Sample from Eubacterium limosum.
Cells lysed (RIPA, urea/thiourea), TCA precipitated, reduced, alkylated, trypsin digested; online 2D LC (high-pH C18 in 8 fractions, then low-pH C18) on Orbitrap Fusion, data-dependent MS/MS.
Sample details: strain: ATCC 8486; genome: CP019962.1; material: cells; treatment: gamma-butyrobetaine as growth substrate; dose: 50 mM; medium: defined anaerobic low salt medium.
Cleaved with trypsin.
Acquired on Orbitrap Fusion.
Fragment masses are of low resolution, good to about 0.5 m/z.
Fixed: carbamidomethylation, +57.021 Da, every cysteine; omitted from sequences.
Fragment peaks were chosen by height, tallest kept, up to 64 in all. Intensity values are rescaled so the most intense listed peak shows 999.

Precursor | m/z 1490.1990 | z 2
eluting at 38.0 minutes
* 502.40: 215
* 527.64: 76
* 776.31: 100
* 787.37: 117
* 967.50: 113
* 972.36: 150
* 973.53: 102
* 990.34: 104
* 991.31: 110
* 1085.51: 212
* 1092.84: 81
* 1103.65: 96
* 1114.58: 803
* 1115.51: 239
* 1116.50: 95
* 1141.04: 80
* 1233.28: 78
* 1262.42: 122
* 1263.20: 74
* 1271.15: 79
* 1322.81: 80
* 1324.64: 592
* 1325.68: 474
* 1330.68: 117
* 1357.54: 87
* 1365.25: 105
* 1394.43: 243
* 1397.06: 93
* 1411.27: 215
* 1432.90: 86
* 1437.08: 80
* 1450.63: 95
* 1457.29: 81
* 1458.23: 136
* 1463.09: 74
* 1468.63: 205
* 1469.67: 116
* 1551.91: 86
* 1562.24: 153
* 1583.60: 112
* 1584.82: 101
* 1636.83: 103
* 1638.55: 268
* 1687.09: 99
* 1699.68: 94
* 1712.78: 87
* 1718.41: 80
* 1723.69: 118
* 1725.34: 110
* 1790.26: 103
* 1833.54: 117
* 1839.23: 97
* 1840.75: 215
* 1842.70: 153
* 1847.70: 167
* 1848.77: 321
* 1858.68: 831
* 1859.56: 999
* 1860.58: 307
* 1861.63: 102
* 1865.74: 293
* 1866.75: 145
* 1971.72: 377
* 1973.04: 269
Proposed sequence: ETATIDYLTICDDGSPLPMVGDLPEKE
Match confidence: 90%
Could also be: nothing close
Modifications: only the fixed ones | Precursor error: +1.9 ppm | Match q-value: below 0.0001 | Precursor neutral mass: 2978.383 Da
Peak assignments:
| m/z | ion |
|---|---|
| 502.40 | y4 |
| 787.37 | y7 |
| 1114.58 | y10 |
| 1324.64 | y12 |
| 1468.63 | y14 |
| 1583.60 | y15 |
| 1858.68 | y17 |
| 1971.72 | y18 |
| 1865.74 | b17 |
| 1450.63 | y14-H2O |
| 1840.75 | y17-H2O |
| 776.31 | b7-H2O |
| 990.34 | b9-H2O |
| 1103.65 | b10-H2O |
| 1847.70 | b17-H2O |
| 1115.51 | y10 13C |
| 1325.68 | y12 13C |
| 1469.67 | y14 13C |
| 1859.56 | y17 13C |
| 1866.75 | b17 13C |